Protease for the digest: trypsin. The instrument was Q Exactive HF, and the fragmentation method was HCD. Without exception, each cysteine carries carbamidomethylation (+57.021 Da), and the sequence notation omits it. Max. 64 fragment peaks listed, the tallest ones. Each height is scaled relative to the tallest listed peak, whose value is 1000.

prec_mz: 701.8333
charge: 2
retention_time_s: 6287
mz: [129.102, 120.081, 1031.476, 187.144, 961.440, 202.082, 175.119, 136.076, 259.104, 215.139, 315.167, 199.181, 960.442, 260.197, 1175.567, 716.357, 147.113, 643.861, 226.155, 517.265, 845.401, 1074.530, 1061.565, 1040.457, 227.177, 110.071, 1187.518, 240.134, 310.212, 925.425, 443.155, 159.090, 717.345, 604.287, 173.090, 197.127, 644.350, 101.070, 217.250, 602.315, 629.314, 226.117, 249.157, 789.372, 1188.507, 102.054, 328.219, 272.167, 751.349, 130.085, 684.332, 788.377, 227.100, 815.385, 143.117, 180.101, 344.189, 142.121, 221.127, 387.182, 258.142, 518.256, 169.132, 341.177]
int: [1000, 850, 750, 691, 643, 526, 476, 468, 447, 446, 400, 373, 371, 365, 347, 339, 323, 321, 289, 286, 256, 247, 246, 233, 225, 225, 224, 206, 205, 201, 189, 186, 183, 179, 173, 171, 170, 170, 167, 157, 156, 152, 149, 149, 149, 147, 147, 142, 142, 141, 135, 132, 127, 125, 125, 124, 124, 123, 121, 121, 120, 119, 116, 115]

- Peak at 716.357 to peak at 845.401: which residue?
  Difference 129.044, in line with glutamate (E) (residue mass 129.043).

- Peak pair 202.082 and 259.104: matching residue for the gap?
  The residue matching the gap of 57.022 is glycine (G), residue mass 57.021.

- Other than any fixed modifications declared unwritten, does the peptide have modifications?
  No reportable modification.

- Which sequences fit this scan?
  NSGIWESPELDR
Certainty: 99%
Lower-ranked matches: none in contention

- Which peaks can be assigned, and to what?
  102.054 is immonium E; 159.090 is immonium W; 175.119 is y1; 202.082 is b2; 259.104 is b3; 716.357 is y6; 845.401 is y7; 1031.476 is y8

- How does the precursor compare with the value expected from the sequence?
  Calc. m/z 701.8335, error -0.3 ppm.

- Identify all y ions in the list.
  y1, y6, y7 and y8.

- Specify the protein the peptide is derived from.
  Rho guanine nucleotide exchange factor 11 (ARHGEF11, O15085), residues 1294 to 1305.